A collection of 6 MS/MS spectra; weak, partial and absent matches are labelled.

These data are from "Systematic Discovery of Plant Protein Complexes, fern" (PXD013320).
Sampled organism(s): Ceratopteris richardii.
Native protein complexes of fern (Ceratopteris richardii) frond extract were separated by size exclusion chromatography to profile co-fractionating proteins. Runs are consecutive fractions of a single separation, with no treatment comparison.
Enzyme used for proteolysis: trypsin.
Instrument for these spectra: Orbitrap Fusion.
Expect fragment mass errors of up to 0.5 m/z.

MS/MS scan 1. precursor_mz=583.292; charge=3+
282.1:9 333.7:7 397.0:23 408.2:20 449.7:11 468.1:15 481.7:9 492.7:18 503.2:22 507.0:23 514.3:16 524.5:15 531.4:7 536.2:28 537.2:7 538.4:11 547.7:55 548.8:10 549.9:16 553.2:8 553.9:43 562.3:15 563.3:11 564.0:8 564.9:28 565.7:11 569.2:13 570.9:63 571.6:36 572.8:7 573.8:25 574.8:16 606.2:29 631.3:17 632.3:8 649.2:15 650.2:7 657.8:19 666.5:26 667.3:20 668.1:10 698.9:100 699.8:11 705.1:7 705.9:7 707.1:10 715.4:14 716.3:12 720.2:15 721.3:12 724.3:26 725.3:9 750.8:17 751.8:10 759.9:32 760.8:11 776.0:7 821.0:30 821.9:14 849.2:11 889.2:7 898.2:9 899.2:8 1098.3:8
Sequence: EVADADALIEALQTC[+57.0215]K with an M+1 precursor, probability 0.99
Mods: carbamidomethylation on C15 | Share of listed intensity explained: 23% | Bonds covered: 10 of 15
Marked peaks:
282.1 9 b3-H2O+
333.7 7 n/a
397.0 23 n/a
408.2 20 y3+
449.7 11 b9++
468.1 15 n/a
481.7 9 y8++
492.7 18 n/a
503.2 22 n/a
507.0 23 n/a
514.3 16 b10++
524.5 15 n/a
531.4 7 n/a
536.2 28 y4+
537.2 7 y4+ 13C
538.4 11 y9++
547.7 55 n/a
548.8 10 n/a
549.9 16 b11++
553.2 8 n/a
553.9 43 n/a
562.3 15 n/a
563.3 11 n/a
564.0 8 n/a
564.9 28 n/a
565.7 11 n/a
569.2 13 n/a
570.9 63 n/a
571.6 36 n/a
572.8 7 n/a
573.8 25 y10++
574.8 16 n/a
606.2 29 n/a
631.3 17 y11++ or y5-H2O+
632.3 8 n/a
649.2 15 y5+
650.2 7 y5+ 13C
657.8 19 n/a
666.5 26 n/a
667.3 20 n/a
668.1 10 n/a
698.9 100 n/a
699.8 11 n/a
705.1 7 n/a
705.9 7 n/a
707.1 10 n/a
715.4 14 n/a
716.3 12 n/a
720.2 15 y6+
721.3 12 n/a
724.3 26 y13++
725.3 9 n/a
750.8 17 n/a
751.8 10 n/a
759.9 32 y14++
760.8 11 n/a
776.0 7 n/a
821.0 30 n/a
821.9 14 n/a
849.2 11 n/a
889.2 7 n/a
898.2 9 n/a
899.2 8 n/a
1098.3 8 n/a

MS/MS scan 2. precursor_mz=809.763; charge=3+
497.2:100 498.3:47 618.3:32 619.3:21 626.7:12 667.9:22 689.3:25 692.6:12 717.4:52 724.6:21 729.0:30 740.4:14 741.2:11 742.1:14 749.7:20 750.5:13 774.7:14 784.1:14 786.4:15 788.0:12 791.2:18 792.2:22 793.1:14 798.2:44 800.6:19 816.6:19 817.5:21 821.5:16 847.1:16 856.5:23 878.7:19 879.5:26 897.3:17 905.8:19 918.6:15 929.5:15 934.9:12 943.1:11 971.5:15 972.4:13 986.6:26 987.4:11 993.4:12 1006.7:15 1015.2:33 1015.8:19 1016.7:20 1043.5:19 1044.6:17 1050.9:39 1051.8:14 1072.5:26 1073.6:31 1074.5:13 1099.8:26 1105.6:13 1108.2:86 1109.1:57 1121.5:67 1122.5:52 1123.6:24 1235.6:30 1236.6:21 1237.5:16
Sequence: VLDAGSQN[+0.9840]GKPSGTANIVVLQTEK, probability 0.90; VLDAGSQ[+0.9840]NGKPSGTANIVVLQTEK, probability 0.05
Mods: deamidation on N8 | Share of listed intensity explained: 27% | Bonds covered: 12 of 23
Marked peaks (first sequence):
497.2 100 n/a
498.3 47 n/a
618.3 32 y5+
619.3 21 n/a
626.7 12 n/a
667.9 22 n/a
689.3 25 n/a
692.6 12 n/a
717.4 52 y6+
724.6 21 n/a
729.0 30 y14++
740.4 14 n/a
741.2 11 n/a
742.1 14 n/a
749.7 20 n/a
750.5 13 n/a
774.7 14 n/a
784.1 14 n/a
786.4 15 b8+
788.0 12 n/a
791.2 18 n/a
792.2 22 n/a
793.1 14 n/a
798.2 44 n/a
800.6 19 n/a
816.6 19 y7+
817.5 21 n/a
821.5 16 y16++
847.1 16 n/a
856.5 23 n/a
878.7 19 n/a
879.5 26 n/a
897.3 17 n/a
905.8 19 b19++
918.6 15 n/a
929.5 15 y8+
934.9 12 n/a
943.1 11 y18++
971.5 15 b10+
972.4 13 n/a
986.6 26 y19++
987.4 11 n/a
993.4 12 n/a
1006.7 15 n/a
1015.2 33 y20++
1015.8 19 n/a
1016.7 20 n/a
1043.5 19 y9+
1044.6 17 n/a
1050.9 39 y21++
1051.8 14 n/a
1072.5 26 n/a
1073.6 31 n/a
1074.5 13 n/a
1099.8 26 n/a
1105.6 13 n/a
1108.2 86 y22++
1109.1 57 n/a
1121.5 67 n/a
1122.5 52 n/a
1123.6 24 n/a
1235.6 30 n/a
1236.6 21 n/a
1237.5 16 n/a

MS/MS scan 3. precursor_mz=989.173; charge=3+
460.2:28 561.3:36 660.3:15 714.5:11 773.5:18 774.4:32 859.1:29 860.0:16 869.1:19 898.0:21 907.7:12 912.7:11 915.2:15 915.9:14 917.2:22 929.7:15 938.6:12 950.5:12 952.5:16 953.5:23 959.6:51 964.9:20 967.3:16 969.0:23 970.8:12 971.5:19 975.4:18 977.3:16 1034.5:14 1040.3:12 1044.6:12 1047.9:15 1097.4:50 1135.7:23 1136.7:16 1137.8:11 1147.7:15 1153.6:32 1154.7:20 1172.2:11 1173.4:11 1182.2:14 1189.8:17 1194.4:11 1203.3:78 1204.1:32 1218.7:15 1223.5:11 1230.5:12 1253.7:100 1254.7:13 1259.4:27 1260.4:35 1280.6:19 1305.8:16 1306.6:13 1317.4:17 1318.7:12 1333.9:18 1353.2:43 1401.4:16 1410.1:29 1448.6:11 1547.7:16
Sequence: IFADPAVEKEEPWFGIEQEFTLLQK with an M+1 precursor, probability 0.50; IFADPAVEKEEPWFGIEQ[+0.9840]EFTLLQK, probability 0.20
Marked peaks (first sequence):
460.2 28 n/a
561.3 36 n/a
660.3 15 n/a
714.5 11 b7+
773.5 18 n/a
774.4 32 n/a
859.1 29 b15++
860.0 16 n/a
869.1 19 n/a
898.0 21 n/a
907.7 12 n/a
912.7 11 n/a
915.2 15 n/a
915.9 14 b16++
917.2 22 n/a
929.7 15 n/a
938.6 12 n/a
950.5 12 n/a
952.5 16 n/a
953.5 23 b9-H2O+
959.6 51 n/a
964.9 20 n/a
967.3 16 n/a
969.0 23 n/a
970.8 12 n/a
971.5 19 b9+
975.4 18 n/a
977.3 16 n/a
1034.5 14 n/a
1040.3 12 n/a
1044.6 12 n/a
1047.9 15 n/a
1097.4 50 n/a
1135.7 23 y9+
1136.7 16 y9+ 13C
1137.8 11 n/a
1147.7 15 n/a
1153.6 32 n/a
1154.7 20 n/a
1172.2 11 n/a
1173.4 11 n/a
1182.2 14 b20++
1189.8 17 n/a
1194.4 11 n/a
1203.3 78 n/a
1204.1 32 n/a
1218.7 15 n/a
1223.5 11 n/a
1230.5 12 n/a
1253.7 100 n/a
1254.7 13 n/a
1259.4 27 n/a
1260.4 35 n/a
1280.6 19 n/a
1305.8 16 y11+
1306.6 13 y11+ 13C
1317.4 17 y22++
1318.7 12 n/a
1333.9 18 n/a
1353.2 43 y23++
1401.4 16 n/a
1410.1 29 b24++
1448.6 11 n/a
1547.7 16 n/a

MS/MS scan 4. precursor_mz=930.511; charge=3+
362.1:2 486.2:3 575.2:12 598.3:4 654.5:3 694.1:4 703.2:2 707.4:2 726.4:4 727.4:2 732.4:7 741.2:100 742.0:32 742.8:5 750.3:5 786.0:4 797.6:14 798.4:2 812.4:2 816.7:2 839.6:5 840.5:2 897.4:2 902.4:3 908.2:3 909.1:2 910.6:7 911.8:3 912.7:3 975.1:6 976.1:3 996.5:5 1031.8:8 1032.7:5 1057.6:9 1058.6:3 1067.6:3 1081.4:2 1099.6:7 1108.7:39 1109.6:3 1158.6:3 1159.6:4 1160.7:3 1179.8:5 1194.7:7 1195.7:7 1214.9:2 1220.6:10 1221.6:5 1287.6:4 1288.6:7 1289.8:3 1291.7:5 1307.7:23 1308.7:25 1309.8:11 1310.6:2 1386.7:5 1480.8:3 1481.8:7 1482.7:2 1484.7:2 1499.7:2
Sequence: GLLM[+15.9949]PVVIELLLPPGPPSSDATWVNR with an M+2 precursor, probability 0.75; GLLM[+15.9949]PVVIELLLPPGPPSSDATWVN[+0.9840]R with an M+1 precursor, probability 0.10
Marked peaks (first sequence):
362.1 2 n/a
486.2 3 n/a
575.2 12 n/a
598.3 4 n/a
654.5 3 n/a
694.1 4 n/a
703.2 2 n/a
707.4 2 n/a
726.4 4 b7+
727.4 2 n/a
732.4 7 n/a
741.2 100 y14++
742.0 32 n/a
742.8 5 n/a
750.3 5 n/a
786.0 4 n/a
797.6 14 y15++
798.4 2 n/a
812.4 2 n/a
816.7 2 n/a
839.6 5 b8+
840.5 2 b8+ 13C
897.4 2 n/a
902.4 3 n/a
908.2 3 n/a
909.1 2 n/a
910.6 7 y17++
911.8 3 n/a
912.7 3 n/a
975.1 6 y18++
976.1 3 n/a
996.5 5 n/a
1031.8 8 y19++
1032.7 5 n/a
1057.6 9 b21++
1058.6 3 n/a
1067.6 3 n/a
1081.4 2 n/a
1099.6 7 n/a
1108.7 39 n/a
1109.6 3 n/a
1158.6 3 n/a
1159.6 4 n/a
1160.7 3 n/a
1179.8 5 n/a
1194.7 7 b11+
1195.7 7 n/a
1214.9 2 n/a
1220.6 10 n/a
1221.6 5 n/a
1287.6 4 n/a
1288.6 7 n/a
1289.8 3 n/a
1291.7 5 n/a
1307.7 23 b12+
1308.7 25 n/a
1309.8 11 n/a
1310.6 2 n/a
1386.7 5 n/a
1480.8 3 y14+
1481.8 7 n/a
1482.7 2 n/a
1484.7 2 n/a
1499.7 2 n/a

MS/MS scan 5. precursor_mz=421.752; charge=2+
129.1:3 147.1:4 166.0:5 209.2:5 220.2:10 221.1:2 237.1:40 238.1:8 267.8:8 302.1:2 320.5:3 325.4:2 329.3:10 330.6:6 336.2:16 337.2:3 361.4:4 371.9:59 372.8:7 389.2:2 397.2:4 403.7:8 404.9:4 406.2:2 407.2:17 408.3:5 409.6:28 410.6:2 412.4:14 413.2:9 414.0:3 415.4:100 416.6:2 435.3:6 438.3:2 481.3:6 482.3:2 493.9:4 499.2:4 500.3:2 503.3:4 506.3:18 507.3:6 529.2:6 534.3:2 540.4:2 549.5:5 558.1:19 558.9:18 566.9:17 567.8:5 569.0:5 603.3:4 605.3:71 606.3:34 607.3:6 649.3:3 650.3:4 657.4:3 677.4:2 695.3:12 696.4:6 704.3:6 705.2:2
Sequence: VHVVPYK with an M+1 precursor, probability 0.99
Mods: none | Share of listed intensity explained: 46% | Bonds covered: 5 of 6
Marked peaks:
129.1 3 y1-H2O+
147.1 4 y1+
166.0 5 n/a
209.2 5 n/a
220.2 10 n/a
221.1 2 n/a
237.1 40 b2+
238.1 8 n/a
267.8 8 n/a
302.1 2 n/a
320.5 3 n/a
325.4 2 n/a
329.3 10 n/a
330.6 6 n/a
336.2 16 b3+
337.2 3 n/a
361.4 4 n/a
371.9 59 y6++
372.8 7 n/a
389.2 2 y3-H2O+
397.2 4 n/a
403.7 8 n/a
404.9 4 n/a
406.2 2 n/a
407.2 17 y3+
408.3 5 y3+ 13C
409.6 28 n/a
410.6 2 n/a
412.4 14 precursor-H2O++
413.2 9 n/a
414.0 3 n/a
415.4 100 n/a
416.6 2 n/a
435.3 6 b4+
438.3 2 n/a
481.3 6 n/a
482.3 2 n/a
493.9 4 n/a
499.2 4 n/a
500.3 2 n/a
503.3 4 n/a
506.3 18 y4+
507.3 6 y4+ 13C
529.2 6 n/a
534.3 2 n/a
540.4 2 n/a
549.5 5 n/a
558.1 19 n/a
558.9 18 n/a
566.9 17 n/a
567.8 5 n/a
569.0 5 n/a
603.3 4 n/a
605.3 71 y5+
606.3 34 y5+ 13C
607.3 6 n/a
649.3 3 n/a
650.3 4 n/a
657.4 3 n/a
677.4 2 b6-H2O+
695.3 12 b6+
696.4 6 b6+ 13C
704.3 6 n/a
705.2 2 n/a

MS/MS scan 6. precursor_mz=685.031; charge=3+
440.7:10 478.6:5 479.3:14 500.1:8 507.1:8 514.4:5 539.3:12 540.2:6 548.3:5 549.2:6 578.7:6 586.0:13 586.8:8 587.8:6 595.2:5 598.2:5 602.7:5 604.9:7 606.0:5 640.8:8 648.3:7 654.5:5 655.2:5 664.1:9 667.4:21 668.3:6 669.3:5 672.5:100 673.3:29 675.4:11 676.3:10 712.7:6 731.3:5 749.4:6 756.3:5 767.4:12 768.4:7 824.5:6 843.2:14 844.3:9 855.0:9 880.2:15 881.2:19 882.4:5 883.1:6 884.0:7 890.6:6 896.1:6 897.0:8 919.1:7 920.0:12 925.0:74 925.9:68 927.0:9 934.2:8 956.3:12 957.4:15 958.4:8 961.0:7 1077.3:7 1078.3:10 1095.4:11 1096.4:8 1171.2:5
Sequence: IASDITELIGGTPM[+15.9949]VYLNK with an M+2 precursor, probability 0.50
Marked peaks:
440.7 10 y7++
478.6 5 b9++
479.3 14 n/a
500.1 8 b5+
507.1 8 b10++
514.4 5 n/a
539.3 12 y10-H2O++
540.2 6 n/a
548.3 5 y10++
549.2 6 n/a
578.7 6 n/a
586.0 13 b12++
586.8 8 n/a
587.8 6 n/a
595.2 5 n/a
598.2 5 n/a
602.7 5 n/a
604.9 7 y11++
606.0 5 n/a
640.8 8 n/a
648.3 7 n/a
654.5 5 n/a
655.2 5 n/a
664.1 9 n/a
667.4 21 n/a
668.3 6 n/a
669.3 5 n/a
672.5 100 n/a
673.3 29 n/a
675.4 11 n/a
676.3 10 n/a
712.7 6 n/a
731.3 5 n/a
749.4 6 n/a
756.3 5 n/a
767.4 12 y14-H2O++
768.4 7 n/a
824.5 6 n/a
843.2 14 b8+
844.3 9 b8+ 13C
855.0 9 n/a
880.2 15 y7+
881.2 19 y16-H2O++
882.4 5 n/a
883.1 6 n/a
884.0 7 n/a
890.6 6 n/a
896.1 6 n/a
897.0 8 n/a
919.1 7 n/a
920.0 12 n/a
925.0 74 y17-H2O++
925.9 68 n/a
927.0 9 n/a
934.2 8 y17++
956.3 12 b9+
957.4 15 n/a
958.4 8 n/a
961.0 7 n/a
1077.3 7 n/a
1078.3 10 y10-NH3+
1095.4 11 y10+
1096.4 8 y10+ 13C
1171.2 5 n/a